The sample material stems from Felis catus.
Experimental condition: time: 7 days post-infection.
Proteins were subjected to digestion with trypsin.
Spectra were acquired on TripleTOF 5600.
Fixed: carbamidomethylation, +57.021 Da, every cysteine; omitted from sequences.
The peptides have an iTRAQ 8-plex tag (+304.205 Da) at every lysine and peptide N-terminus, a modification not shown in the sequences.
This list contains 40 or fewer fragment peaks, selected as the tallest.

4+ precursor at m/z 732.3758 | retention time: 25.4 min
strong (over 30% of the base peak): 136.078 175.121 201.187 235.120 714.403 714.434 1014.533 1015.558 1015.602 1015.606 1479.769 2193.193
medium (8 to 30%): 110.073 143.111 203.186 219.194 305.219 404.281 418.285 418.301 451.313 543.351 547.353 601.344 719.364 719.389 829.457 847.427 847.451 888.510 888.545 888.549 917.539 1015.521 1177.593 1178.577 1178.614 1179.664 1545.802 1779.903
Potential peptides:
#1 LEGDQVNSPHEVLVEYQERPQR (90%)
PTMs: only the fixed ones
Molecular formula: C119[13C]7H200N37[15N]O42
Calculated mass: 2925.4888 Da
Precursor mass error: -5.0 ppm
Matched intensity: 23%
Backbone bonds with an ion: 6 of 21
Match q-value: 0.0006
Organism: Felis catus
Residues whose order the peaks leave open: E2-D4, V6-S8, P9-H10, E11-Q21
Peaks accounted for: 110.07: imm H | 136.08: imm Y | 175.12: y1+ | 418.30: b1+ | 719.39: b4+ | 847.45: b5+ | 1177.59: b18-NH3++ | 1545.80: y12+ | 1779.90: y14+